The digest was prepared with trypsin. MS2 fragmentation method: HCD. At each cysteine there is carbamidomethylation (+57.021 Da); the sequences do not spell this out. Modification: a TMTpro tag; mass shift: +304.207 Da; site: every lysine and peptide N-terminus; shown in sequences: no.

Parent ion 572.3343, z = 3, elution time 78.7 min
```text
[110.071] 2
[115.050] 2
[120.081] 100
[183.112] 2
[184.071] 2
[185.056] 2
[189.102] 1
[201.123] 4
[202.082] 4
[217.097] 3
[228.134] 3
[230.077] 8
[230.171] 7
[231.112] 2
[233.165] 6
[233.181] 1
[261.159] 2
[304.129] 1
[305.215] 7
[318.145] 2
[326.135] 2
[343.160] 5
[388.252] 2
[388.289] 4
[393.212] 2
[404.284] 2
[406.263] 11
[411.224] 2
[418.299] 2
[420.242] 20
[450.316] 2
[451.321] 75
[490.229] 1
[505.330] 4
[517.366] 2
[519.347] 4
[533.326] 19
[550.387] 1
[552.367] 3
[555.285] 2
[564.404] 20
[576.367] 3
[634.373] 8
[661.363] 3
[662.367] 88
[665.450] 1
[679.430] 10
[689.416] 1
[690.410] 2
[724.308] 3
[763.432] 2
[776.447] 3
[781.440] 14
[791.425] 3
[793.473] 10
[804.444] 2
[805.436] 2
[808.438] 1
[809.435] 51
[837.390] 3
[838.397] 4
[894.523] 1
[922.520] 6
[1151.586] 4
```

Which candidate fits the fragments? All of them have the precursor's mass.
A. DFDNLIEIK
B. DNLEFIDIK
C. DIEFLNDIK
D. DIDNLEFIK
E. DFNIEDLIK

DIEFLNDIK, listed as C.

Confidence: high, 99%
Labelled peaks: 451.321 y1, 564.404 y2, 679.430 y3, 793.473 y4, 420.242 b1, 533.326 b2, 662.367 b3, 809.435 b4, 922.520 b5, 1151.586 b7, 776.447 y4-NH3, 791.425 b4-H2O, 505.330 a2, 634.373 a3, 781.440 a4, 894.523 a5, 202.082 int ND-CO, 228.134 int LN, 230.077 int ND, 233.165 int FL-CO, 261.159 int FL, 343.160 int LND, 490.229 int FLND, 120.081 imm(F), 305.215 tag ion